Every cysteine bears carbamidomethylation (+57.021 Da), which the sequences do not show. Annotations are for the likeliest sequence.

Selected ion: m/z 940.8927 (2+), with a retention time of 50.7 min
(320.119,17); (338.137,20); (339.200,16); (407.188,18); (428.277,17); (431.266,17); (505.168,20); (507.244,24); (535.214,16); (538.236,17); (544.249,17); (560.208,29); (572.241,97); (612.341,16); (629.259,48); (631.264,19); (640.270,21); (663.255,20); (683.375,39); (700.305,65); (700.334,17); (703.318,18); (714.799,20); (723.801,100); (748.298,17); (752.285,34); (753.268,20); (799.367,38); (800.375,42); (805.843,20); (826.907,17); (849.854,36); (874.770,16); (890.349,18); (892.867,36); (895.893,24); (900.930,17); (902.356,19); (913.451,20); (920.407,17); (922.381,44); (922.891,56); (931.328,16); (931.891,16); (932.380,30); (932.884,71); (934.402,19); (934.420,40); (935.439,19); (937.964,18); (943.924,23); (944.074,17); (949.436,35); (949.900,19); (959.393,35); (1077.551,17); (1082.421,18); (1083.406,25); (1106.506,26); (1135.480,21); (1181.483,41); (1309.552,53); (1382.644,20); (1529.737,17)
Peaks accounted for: y6 at 752.29 | y8 +GL at 922.38 | y9 +C at 1082.42 | y10 +V at 1181.48 | y12 +GA at 1309.55 | y13++ +H at 723.80 | b5 at 572.24 | b6 +G at 629.26 | b7 +A at 700.31 | b8 +V at 799.37 | b9 +C at 959.39 | y13-H2O++ at 714.80 | a5 at 544.25 | precursor-H2O++ at 931.89 | precursor-NH3++ at 932.38
Interpretation: PSSYHGAVCGLCGNMDR
Posterior probability: 90%
Modified residues: only the fixed ones | Monoisotopic mass: 1879.7764 Da | Bond coverage: 7 of 16 | Source protein: IgGFc-binding protein (FCGBP, Q9Y6R7) | Stretches of unproven order: P1-Y4, G10-L11, C12-R17

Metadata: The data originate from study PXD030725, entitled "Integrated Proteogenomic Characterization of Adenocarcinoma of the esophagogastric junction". In terms of species, the sample is from Homo sapiens. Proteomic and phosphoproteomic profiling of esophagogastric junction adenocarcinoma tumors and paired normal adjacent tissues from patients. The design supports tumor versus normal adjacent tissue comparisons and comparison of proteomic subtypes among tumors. The proteins underwent trypsin digestion. Data were collected on autoflex.